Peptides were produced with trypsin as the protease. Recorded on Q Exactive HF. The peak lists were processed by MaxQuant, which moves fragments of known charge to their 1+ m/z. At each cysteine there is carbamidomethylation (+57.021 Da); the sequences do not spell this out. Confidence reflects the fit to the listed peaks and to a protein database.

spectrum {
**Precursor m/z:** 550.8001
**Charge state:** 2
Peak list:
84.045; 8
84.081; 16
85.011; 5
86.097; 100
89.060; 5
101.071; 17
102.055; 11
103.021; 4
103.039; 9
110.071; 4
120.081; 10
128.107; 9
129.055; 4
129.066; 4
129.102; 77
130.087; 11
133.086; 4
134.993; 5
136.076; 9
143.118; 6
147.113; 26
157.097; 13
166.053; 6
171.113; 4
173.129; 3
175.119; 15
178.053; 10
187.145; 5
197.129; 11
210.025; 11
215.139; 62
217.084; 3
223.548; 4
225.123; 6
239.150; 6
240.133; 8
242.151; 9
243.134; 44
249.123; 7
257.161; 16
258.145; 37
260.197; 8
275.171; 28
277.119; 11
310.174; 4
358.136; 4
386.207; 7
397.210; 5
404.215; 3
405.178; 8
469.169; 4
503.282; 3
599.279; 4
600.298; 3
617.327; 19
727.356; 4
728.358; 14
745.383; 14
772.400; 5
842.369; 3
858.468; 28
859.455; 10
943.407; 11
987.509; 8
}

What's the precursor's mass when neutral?
Subtract 1.00728 from the m/z and multiply the result by 2: 1099.586 Da.

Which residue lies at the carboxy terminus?
Lysine, i.e. K.

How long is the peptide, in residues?
The peptide is 9 residues long.

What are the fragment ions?
147.113  y1
260.197  y2
503.282  y4
617.327  y5
745.383  y6
858.468  y7
987.509  y8
243.134  b2
129.102  y1-H2O
130.087  y1-NH3
600.298  y5-NH3
728.358  y6-NH3
225.123  b2-H2O
215.139  a2
242.151  internal LQ
358.136  internal NNE
84.045  imm(E-H2O)
84.081  imm(K-NH3)
86.097  imm(L/I)
101.071  imm(Q)
102.055  imm(E)

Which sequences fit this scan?
1. LELQNNELK | 99%

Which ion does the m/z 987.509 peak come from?
The ion at m/z 987.509 is y8, corresponding to the last 8 residues (ELQNNELK), charge 1+.

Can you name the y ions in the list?
y1, y2, y4, y5, y6, y7 and y8.

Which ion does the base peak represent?
Peak m/z 86.097 -> imm(L/I): the immonium ion of leucine or isoleucine.